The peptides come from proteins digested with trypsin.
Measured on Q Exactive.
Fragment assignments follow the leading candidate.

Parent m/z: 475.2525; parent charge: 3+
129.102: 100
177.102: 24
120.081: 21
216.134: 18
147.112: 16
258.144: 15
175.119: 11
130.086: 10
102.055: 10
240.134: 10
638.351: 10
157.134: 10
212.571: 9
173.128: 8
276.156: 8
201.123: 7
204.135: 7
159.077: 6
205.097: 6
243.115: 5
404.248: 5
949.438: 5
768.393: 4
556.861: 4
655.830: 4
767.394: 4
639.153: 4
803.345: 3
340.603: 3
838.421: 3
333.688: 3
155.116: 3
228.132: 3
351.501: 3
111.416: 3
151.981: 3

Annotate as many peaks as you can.
mz,ion
147.112,y1
276.156,y2
404.248,y3
638.351,y5
767.394,y6
838.421,y7
655.830,y11^2
201.123,b2
129.102,y1-18
130.086,y1-17
258.144,y2-18
768.393,b7-18
173.128,a2
102.055,E immonium
120.081,F immonium

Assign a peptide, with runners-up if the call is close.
{"LSKQEAESFKEK": "near certain"}